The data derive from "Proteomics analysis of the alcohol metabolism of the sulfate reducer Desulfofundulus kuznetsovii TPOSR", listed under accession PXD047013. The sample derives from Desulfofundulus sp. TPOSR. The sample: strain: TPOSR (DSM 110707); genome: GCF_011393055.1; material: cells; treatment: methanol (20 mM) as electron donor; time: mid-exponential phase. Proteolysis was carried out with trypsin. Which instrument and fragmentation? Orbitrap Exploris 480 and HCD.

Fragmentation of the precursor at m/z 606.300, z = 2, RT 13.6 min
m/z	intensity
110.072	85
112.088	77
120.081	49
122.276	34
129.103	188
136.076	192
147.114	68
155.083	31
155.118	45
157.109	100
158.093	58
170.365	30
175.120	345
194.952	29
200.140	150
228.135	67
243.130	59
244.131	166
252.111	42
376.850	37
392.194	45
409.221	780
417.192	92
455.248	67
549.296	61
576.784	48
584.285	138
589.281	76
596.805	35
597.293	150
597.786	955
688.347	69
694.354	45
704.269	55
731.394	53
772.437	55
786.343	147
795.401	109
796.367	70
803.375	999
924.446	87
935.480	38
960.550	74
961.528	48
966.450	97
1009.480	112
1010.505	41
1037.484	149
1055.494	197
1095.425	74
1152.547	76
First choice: RMETAVDYAR
Match probability: 99%
Calculated mass: 1210.5765 Da | Explained intensity: 71% | Bonds covered: 9 of 9 | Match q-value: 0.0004 | Stretches of unproven order: none
Annotated peaks: y1+ (175.120), y3+ (409.221), y6+ (694.354), y7+ (795.401), y8+ (924.446), y9+ (1055.494), b3+ (417.192), b5+ (589.281), b6+ (688.347), b7+ (803.375), b8+ (966.450), b9+ (1037.484), y1-H2O+ (157.109), y1-NH3+ (158.093), y3-NH3+ (392.194), b7-NH3+ (786.343), a9+ (1009.480), parent-H2O++ (597.293), parent-NH3++ (597.786), imm. R-NH3 (112.088), imm. Y (136.076)